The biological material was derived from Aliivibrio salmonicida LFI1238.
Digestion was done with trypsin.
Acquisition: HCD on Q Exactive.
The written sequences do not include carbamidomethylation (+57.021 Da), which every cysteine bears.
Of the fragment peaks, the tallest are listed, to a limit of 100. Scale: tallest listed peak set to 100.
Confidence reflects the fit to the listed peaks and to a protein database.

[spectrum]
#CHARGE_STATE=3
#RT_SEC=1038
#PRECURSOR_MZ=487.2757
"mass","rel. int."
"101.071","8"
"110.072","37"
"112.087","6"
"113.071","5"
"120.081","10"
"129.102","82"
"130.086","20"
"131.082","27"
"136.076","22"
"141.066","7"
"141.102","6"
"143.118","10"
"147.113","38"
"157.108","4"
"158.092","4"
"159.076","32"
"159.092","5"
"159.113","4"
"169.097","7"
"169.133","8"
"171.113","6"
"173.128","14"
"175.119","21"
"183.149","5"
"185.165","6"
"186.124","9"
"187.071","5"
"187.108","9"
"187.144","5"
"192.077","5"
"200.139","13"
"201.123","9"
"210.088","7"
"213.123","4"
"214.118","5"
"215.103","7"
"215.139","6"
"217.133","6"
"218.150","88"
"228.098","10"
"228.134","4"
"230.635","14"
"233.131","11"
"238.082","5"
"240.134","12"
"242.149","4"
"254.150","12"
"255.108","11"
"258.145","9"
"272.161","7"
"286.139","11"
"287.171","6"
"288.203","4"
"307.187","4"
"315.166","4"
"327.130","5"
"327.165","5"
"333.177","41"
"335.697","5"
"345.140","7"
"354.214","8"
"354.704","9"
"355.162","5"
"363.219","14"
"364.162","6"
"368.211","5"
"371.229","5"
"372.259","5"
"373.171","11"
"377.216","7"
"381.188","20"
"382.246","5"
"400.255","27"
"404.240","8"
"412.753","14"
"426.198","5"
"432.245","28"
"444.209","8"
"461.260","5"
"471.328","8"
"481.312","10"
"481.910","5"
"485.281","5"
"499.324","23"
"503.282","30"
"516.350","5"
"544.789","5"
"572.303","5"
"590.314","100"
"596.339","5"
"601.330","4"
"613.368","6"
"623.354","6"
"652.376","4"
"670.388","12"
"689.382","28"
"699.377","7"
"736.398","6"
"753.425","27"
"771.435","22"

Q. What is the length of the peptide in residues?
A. It has 15 residues.

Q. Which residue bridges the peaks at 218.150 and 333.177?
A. The spacing comes out at 115.027. That corresponds to aspartate (D), residue mass 115.027.

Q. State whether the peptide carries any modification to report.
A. No modifications to list.

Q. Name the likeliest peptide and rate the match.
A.
- KGTLVNGTVSAVDAK 99%

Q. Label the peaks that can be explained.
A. y1 147.113 | y2 218.150 | y3 333.177 | y4 432.245 | y5 503.282 | y6 590.314 | y7 689.382 | b2 186.124 | b3 287.171 | b4 400.255 | b5 499.324 | b6 613.368 | b6(2+) 307.187 | b7 670.388 | b7(2+) 335.697 | b8 771.435 | y1-H2O 129.102 | y1-NH3 130.086 | y2-H2O 200.139 | y2-NH3 201.123 | y3-H2O 315.166 | y6-H2O 572.303 | b2-NH3 169.097 | b4-H2O 382.246 | b5-H2O 481.312 | b6-NH3 596.339 | b7-H2O 652.376 | b8-H2O 753.425 | b8-H2O(2+) 377.216 | a4 372.259 | a5 471.328 | GT-CO internal 131.082 | GT-H2O internal 141.066 | AV-CO internal 143.118 | GT internal 159.076 | VS-CO internal 159.113 | AV internal 171.113 | DA internal 187.071 | VS internal 187.108 | TL-CO internal 187.144 | VN internal 214.118 | VD internal 215.103 | TL internal 215.139 | GTV-H2O internal 240.134 | GTL-H2O internal 254.150 | GTV internal 258.145 | GTL internal 272.161 | AVD internal 286.139 | GTLV internal 371.229 | SAVD internal 373.171

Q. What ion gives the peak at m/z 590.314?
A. The peak at m/z 590.314 comes from y6, that is, the last 6 residues (SAVDAK), charge 1+.